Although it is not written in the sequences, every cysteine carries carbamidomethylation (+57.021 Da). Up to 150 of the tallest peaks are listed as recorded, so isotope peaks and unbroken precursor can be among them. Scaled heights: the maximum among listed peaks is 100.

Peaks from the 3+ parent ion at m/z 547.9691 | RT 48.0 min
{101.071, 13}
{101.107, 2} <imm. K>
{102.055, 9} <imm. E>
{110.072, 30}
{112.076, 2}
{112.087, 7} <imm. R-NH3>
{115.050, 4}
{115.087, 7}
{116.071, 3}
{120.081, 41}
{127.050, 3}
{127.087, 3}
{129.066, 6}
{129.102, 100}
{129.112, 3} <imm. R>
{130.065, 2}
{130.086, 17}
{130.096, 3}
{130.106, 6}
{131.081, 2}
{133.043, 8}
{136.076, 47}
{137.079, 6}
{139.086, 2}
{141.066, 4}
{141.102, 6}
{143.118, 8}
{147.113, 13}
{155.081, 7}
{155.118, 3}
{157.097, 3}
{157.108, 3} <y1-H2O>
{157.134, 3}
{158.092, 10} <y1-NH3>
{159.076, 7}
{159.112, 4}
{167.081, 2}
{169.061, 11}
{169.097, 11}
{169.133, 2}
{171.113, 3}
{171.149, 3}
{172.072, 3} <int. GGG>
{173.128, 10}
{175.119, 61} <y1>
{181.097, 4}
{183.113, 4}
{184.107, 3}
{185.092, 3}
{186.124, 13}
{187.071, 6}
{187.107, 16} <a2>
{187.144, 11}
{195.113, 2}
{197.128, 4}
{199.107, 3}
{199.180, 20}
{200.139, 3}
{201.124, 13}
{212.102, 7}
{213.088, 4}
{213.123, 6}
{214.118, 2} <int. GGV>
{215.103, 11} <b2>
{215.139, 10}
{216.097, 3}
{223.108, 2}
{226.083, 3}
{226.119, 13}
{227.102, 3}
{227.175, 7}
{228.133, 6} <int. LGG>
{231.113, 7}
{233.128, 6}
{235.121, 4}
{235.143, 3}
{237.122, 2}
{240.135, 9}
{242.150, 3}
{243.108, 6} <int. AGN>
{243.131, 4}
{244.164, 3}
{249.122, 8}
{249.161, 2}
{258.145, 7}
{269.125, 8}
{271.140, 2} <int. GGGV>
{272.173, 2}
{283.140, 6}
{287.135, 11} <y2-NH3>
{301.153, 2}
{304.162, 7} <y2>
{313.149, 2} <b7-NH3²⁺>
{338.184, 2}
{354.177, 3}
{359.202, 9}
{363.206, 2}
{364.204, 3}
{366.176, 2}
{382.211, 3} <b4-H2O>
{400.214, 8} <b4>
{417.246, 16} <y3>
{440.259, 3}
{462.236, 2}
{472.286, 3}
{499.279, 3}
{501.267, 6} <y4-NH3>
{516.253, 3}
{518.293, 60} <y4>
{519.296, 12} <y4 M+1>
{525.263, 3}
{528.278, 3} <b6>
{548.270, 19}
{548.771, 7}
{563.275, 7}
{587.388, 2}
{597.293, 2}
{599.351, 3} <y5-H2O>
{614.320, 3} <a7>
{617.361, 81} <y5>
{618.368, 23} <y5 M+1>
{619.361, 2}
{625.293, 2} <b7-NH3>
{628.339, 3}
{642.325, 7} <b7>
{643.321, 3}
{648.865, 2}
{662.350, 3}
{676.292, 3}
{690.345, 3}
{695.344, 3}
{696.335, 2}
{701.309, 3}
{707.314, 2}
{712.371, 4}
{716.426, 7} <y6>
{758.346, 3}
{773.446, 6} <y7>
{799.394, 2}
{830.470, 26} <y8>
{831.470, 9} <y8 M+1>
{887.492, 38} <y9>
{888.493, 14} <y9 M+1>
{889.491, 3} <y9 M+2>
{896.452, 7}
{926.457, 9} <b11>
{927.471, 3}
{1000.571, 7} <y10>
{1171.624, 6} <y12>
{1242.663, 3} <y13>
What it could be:
1. VN[Deamidated]GKAGNLGGGVVTIER (confident)
Error: +0.5 ppm; Share of listed intensity explained: 41%; Organism: Homo sapiens

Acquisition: Sample organism: Homo sapiens. Proteolysis: trypsin. Precursor fragmentation: HCD.